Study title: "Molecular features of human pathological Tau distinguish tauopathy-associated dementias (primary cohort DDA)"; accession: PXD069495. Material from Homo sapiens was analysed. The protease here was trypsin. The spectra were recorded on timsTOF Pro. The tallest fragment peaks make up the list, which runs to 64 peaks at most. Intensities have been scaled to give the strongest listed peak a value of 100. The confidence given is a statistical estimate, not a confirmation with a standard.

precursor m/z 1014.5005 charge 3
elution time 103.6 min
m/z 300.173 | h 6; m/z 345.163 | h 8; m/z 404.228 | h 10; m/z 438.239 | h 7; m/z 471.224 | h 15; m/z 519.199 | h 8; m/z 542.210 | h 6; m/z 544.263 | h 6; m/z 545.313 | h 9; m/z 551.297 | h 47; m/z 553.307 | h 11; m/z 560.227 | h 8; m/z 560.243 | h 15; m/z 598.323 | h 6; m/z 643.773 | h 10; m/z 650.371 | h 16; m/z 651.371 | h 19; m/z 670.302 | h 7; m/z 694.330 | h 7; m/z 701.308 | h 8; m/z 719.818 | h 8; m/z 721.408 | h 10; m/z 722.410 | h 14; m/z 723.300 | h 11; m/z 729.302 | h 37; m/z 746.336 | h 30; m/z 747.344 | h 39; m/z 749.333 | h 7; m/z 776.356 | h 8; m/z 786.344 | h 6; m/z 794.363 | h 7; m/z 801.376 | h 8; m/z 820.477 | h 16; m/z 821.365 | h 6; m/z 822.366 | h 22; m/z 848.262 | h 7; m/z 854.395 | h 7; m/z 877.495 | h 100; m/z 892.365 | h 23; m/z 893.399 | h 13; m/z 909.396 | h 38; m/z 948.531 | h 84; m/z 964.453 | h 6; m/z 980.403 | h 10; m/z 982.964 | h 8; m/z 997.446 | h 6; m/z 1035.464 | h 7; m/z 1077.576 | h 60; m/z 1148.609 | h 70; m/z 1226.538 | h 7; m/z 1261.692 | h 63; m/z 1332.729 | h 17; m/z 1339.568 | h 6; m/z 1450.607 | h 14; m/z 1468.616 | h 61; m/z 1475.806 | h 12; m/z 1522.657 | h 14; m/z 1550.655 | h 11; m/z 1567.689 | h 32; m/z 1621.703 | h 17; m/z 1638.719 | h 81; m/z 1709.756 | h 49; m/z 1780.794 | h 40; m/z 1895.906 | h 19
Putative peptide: WSAC[+71.0371]NIYSTQNEVAAALAEAGVAVFAWK (99%)
PTMs: propionamide on C4 | Chemical formula: C138H205N35O41S | Monoisotopic mass: 3040.4753 Da | Backbone bonds with an ion: 18 of 27 | Source protein: S-adenosylhomocysteine hydrolase-like protein 1 (AHCYL1, O43865) | Position in protein: 174-201 | Taxon: Homo sapiens | Observed mass: 3040.480 Da
Matched peaks: 404.228 [y3] | 551.297 [y4] | 650.371 [y5] | 721.408 [y6] | 820.477 [y7] | 877.495 [y8] | 948.531 [y9] | 1077.576 [y10] | 1148.609 [y11] | 1261.692 [y12] | 1332.729 [y13] | 519.199 [b4] | 746.336 [b6] | 909.396 [b7] | 1339.568 [b11] | 1468.616 [b12] | 1567.689 [b13] | 1638.719 [b14] | 1709.756 [b15] | 1780.794 [b16] | 729.302 [b6-NH3] | 892.365 [b7-NH3] | 1450.607 [b12-H2O] | 1550.655 [b13-NH3] | 1621.703 [b14-NH3]